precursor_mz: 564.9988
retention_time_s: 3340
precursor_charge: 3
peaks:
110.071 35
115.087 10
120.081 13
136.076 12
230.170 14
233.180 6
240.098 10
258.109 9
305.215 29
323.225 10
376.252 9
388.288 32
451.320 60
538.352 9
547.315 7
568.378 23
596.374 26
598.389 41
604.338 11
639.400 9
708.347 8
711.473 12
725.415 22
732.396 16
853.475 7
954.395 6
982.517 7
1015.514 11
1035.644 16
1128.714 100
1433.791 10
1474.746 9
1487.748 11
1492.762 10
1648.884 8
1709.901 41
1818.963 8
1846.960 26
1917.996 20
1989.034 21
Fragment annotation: 451.32 y1 | 598.39 y2 | 711.47 y3 | 596.37 b2 | 725.42 b3 | 853.48 b4 | 982.52 b5 | 568.38 a2 | 120.08 imm. F | 136.08 imm. Y | 305.22 tag ion
Putative IDs:
1. K[+304.2071]YEQELFK[+304.2071]	95%
Theoretical neutral mass: 1691.9744 Da
Precursor mass error: +0.1 ppm
Backbone bonds with an ion: 6 of 7
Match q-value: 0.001
Precursor neutral mass: 1691.975 Da
Residues the ladder does not order: K1-Y2

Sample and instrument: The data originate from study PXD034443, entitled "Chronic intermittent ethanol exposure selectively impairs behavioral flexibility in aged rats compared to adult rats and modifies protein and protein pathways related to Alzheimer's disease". The specimen is from Rattus norvegicus. Recorded for this sample: material: hippocampus; time: young adult (8 weeks old at start); tmt mix: ethanol gavage and water gavage rats; fraction: 1. Cleaved with trypsin. Data were collected on Q Exactive HF.